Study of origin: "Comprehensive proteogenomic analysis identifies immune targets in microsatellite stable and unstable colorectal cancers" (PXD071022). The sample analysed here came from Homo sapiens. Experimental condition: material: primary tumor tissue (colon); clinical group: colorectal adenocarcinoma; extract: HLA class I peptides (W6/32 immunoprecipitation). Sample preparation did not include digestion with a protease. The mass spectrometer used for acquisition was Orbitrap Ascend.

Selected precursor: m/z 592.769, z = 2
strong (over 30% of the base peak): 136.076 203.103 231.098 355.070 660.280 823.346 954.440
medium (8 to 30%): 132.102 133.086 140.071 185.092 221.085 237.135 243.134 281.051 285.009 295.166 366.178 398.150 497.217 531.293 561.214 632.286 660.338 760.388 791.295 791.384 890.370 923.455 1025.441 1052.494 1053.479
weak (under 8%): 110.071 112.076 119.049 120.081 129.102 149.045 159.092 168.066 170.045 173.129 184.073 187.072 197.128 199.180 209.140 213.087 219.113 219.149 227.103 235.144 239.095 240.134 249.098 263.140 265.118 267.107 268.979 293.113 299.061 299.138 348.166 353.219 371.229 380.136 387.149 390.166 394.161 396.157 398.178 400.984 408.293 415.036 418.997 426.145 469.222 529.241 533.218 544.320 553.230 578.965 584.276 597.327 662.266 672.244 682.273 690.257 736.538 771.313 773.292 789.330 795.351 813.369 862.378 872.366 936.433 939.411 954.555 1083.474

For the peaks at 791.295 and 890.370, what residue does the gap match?
The two peaks differ by 99.075; this matches valine (V), residue mass 99.068.

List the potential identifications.
TEYMEHVYL [very strong]

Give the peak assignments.
immonium H 110.07, y1 132.10, immonium Y 136.08, a2 203.10, b2-18 213.09, b2 231.10, y2 295.17, int(EHV-18) 348.17, int(EHV) 366.18, int(MEH-18) 380.14, b6-18^2 387.15, b3 394.16, b6^2 396.16, int(MEH) 398.15, int(MEHV) 497.22, int(EHVY) 529.24, y4 531.29, int(YMEH) 561.21, y5 660.34, b6-18 773.29, b6 791.30, y6 791.38, a7 862.38, b7-18 872.37, b7 890.37, y7-18 936.43, y7 954.44, y8 1083.47
Looks chimeric with: KELPEYYEL/2 at m/z 592.30, with b3 371.23, b5 597.33, b6 760.39, y6 813.37, b7 923.46, b8 1052.49